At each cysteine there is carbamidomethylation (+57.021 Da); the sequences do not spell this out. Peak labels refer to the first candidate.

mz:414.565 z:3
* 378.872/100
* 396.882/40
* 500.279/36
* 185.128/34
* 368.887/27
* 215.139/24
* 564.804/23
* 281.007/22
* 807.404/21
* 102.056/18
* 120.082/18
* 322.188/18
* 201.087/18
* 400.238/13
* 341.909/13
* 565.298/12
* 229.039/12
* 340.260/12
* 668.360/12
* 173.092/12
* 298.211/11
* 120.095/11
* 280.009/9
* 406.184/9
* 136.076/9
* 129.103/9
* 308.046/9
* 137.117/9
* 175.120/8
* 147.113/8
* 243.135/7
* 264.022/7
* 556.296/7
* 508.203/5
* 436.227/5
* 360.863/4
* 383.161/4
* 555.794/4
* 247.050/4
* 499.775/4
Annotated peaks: y8(2+) 500.279, y1 185.128, a2 215.139, y9(2+) 564.804, immonium E 102.056, y6(2+) 400.238, immonium Y 136.076, b2 243.135, b5 556.296, y9-H2O(2+) 555.794
Top hit: LEAEIATYR(+10)R(+10)
Assignment confidence: secure
Modified residues: a heavy SILAC label on R9 and a heavy SILAC label on R10
Formula: C41[13C]12H88N8[15N]8O17
Monoisotopic mass: 1240.6679 Da
Matched intensity: 28%
Protein match: Keratin, type I cytoskeletal 18 (KRT18, P05783)
Precursor neutral mass: 1240.673 Da
Order not shown by the fragments: A3-E4, A6-R9

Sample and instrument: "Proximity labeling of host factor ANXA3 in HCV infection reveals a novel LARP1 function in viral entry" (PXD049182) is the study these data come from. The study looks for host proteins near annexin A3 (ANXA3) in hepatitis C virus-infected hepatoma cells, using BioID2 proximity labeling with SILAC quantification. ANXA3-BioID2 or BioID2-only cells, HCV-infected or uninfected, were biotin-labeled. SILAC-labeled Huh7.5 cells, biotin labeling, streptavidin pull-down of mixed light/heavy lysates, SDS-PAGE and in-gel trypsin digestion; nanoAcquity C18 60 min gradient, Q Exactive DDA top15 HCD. The sample: organism: Homo sapiens; hepatitis C virus; strain: Huh7.5; material: cell lysate streptavidin pull-down; extract: biotinylated proteins, streptavidin enrichment, in-gel trypsin digest. The peptides come from proteins digested with trypsin. Fragmentation was carried out by HCD, with Q Exactive as the instrument.